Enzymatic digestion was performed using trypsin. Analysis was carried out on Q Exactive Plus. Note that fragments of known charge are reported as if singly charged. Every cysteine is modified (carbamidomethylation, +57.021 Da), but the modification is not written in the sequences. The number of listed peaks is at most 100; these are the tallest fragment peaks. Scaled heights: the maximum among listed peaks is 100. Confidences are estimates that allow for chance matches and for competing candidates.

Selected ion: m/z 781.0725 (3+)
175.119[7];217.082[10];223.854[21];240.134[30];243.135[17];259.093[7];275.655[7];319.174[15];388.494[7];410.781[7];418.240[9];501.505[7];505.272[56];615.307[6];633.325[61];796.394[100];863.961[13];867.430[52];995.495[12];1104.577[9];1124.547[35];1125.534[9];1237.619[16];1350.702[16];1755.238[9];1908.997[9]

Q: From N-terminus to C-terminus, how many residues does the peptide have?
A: Residue count: 21.

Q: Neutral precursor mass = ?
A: 2340.196 Da, from (m/z − 1.00728) × 3.

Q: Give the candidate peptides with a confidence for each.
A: GSIEEVTFKLLEQAYQSVSGR
Confidence: secure

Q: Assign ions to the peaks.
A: 175.119 is y1; 240.134 is b3-H2O; 243.135 is int. IE; 259.093 is int. EE; 319.174 is y3; 418.240 is y4; 505.272 is y5; 615.307 is b6; 633.325 is y6; 796.394 is y7; 863.961 is y15++; 867.430 is y8; 995.495 is y9; 1124.547 is y10; 1237.619 is y11; 1350.702 is y12

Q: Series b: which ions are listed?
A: b6.